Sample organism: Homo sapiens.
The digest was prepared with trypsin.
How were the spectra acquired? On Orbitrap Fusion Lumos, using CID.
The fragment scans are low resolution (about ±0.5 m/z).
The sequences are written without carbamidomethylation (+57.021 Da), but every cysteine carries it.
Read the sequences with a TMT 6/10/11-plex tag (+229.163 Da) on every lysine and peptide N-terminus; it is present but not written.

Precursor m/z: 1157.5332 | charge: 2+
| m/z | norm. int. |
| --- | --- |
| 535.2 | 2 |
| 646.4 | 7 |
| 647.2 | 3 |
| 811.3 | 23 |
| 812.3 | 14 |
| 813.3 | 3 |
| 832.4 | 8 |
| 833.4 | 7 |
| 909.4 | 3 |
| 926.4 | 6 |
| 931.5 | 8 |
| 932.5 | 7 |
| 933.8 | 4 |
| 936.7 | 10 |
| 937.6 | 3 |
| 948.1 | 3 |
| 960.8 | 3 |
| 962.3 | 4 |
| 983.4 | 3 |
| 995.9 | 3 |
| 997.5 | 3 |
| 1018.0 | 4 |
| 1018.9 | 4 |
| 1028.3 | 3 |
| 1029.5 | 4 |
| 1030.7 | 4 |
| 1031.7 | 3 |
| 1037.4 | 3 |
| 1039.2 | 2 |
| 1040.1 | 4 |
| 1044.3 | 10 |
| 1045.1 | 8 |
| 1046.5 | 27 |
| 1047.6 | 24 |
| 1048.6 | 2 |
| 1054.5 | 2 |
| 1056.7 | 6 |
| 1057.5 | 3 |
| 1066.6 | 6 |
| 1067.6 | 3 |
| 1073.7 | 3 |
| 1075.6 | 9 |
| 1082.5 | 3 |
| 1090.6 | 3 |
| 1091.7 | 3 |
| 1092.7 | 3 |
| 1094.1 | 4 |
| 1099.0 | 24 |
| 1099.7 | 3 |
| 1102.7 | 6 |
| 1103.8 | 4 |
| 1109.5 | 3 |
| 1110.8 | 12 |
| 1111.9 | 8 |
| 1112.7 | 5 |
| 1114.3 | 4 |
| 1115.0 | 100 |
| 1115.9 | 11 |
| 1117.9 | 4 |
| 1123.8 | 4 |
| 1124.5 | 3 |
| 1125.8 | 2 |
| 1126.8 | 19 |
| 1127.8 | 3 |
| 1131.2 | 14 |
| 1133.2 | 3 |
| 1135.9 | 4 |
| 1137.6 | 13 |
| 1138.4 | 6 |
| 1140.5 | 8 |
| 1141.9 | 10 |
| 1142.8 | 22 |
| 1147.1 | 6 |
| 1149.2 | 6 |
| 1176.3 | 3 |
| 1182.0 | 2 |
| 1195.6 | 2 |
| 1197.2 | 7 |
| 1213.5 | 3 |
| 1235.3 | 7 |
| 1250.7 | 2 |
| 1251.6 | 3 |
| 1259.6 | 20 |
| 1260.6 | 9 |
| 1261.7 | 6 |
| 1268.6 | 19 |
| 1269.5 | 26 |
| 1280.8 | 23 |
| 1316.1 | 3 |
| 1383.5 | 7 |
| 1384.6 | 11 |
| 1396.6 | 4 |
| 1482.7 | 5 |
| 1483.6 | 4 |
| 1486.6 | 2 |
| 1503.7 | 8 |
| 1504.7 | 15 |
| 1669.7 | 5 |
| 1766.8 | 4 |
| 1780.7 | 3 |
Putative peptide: SNTNWVDITQDFEEACR
Estimated probability: 0.99
Alternative assignments: none found
Error: -0.7 ppm | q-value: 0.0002 | Protein's organism: Homo sapiens | Order not shown by the fragments: S1-N4, I8-T9, F12-E13, E14-R17
Annotation:
m/z 1046.5: b7
m/z 811.3: y6
m/z 1268.6: y10
m/z 812.3: y6 isotope
m/z 1503.7: b11
m/z 931.5: b6
m/z 832.4: b5
m/z 1383.5: y11
m/z 646.4: b4
m/z 926.4: y7
m/z 1482.7: y12
m/z 1483.6: y12 isotope
m/z 1029.5: b7-NH3
m/z 909.4: y7-NH3
m/z 1037.4: y8-NH3
m/z 535.2: y4
m/z 1054.5: y8
m/z 1486.6: b11-NH3